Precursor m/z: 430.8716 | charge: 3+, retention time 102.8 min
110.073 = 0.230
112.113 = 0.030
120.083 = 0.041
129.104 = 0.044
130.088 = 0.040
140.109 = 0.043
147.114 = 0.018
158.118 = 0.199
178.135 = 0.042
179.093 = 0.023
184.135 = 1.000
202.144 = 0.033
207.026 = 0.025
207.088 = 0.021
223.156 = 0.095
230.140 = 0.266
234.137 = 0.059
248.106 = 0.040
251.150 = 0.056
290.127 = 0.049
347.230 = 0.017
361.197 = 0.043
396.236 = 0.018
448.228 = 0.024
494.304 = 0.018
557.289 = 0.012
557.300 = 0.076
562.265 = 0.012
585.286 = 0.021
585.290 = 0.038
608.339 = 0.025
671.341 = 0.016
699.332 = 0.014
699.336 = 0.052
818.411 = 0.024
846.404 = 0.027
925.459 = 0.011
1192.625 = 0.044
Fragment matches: 147.114: y1 +K | 347.230: y3 +LS | 494.304: y4 +F | 608.339: y5 +N | 251.150: b2 +HI | 129.104: y1-H2O | 130.088: y1-NH3 | 361.197: b3-H2O | 448.228: b4-H3PO4 | 585.290: b5-H3PO4 | 699.332: b6-H3PO4 | 846.404: b7-H3PO4 | 223.156: a2 | 110.073: imm(H) | 120.083: imm(F)
Possible peptides:
1. HIQS(ph)HNFLSK | 0.99
Molecular formula: C54H84N17O18P; Theoretical neutral mass: 1289.5918 Da; Error: +0.9 ppm

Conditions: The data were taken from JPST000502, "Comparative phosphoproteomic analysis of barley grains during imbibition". Digestion of the proteins employed trypsin. Which instrument? TripleTOF 5600.